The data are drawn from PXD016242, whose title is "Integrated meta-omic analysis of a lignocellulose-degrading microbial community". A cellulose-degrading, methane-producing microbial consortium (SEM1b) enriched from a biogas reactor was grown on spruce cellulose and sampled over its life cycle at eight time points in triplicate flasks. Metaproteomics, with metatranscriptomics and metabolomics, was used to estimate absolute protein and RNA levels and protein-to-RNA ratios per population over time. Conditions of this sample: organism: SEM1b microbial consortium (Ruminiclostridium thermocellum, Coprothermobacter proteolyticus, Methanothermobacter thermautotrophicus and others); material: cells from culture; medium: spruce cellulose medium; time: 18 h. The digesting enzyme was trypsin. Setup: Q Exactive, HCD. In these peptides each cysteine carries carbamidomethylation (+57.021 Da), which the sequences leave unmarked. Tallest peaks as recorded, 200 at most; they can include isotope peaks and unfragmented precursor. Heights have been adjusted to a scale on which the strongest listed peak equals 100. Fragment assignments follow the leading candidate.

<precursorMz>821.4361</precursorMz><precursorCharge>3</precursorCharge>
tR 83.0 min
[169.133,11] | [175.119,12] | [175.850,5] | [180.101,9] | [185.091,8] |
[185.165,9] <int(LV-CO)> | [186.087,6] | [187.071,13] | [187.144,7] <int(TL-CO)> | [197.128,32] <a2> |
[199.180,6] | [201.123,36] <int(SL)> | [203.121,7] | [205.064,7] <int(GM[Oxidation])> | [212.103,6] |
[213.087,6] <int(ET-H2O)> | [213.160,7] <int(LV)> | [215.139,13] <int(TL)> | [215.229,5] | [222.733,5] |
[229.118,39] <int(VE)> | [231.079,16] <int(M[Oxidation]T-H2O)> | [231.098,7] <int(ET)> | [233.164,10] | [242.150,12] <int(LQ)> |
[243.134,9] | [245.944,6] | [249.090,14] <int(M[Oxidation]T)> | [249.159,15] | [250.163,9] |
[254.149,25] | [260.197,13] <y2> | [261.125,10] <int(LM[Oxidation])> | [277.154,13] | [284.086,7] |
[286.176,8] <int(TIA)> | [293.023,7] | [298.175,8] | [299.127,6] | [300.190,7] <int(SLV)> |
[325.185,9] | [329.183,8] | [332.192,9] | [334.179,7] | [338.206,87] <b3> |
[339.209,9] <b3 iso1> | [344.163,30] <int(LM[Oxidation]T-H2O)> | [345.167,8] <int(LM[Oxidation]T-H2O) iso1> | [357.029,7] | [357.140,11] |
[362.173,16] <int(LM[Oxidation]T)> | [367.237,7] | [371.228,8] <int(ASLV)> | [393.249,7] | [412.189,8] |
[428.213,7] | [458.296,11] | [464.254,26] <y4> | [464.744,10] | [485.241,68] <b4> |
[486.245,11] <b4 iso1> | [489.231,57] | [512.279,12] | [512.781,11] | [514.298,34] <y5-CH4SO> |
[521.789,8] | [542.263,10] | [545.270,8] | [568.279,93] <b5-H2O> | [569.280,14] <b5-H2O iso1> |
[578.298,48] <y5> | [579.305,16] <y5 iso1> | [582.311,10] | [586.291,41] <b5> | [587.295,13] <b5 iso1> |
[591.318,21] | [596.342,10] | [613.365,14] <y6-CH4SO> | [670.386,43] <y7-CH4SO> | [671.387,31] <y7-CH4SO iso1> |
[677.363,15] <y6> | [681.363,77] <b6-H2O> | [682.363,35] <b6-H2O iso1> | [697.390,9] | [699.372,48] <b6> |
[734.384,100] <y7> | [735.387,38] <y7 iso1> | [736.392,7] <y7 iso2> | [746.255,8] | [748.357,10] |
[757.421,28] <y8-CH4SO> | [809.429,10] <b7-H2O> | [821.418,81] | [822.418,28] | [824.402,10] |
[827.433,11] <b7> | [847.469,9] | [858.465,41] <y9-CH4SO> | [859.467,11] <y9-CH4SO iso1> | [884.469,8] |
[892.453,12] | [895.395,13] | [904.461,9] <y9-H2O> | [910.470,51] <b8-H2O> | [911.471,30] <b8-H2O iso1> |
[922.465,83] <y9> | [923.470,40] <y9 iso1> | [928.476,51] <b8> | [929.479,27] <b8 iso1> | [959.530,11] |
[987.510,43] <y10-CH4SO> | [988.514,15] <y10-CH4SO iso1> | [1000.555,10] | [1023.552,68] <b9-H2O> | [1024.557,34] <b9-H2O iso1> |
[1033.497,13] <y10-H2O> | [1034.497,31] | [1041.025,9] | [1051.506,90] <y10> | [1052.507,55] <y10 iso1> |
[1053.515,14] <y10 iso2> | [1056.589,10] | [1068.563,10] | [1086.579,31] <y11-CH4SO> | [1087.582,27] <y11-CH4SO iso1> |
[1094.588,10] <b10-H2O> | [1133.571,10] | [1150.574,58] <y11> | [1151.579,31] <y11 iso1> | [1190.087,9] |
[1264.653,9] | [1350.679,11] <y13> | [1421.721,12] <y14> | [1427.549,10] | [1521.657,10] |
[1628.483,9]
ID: [Gln->pyro-Glu]-QILM[Oxidation]TLQTIASLVETSGVNGM[Oxidation]LK
Match probability: 99%
Formula: C106H184N26O36S2; Theoretical neutral mass: 2461.2808 Da; Precursor error: +2.3 ppm; Bond coverage: 16 of 22; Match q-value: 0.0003; Order not fixed by the main ion series: Q1-L3, S11-L12, T15-S16, G20-M21, L22-K23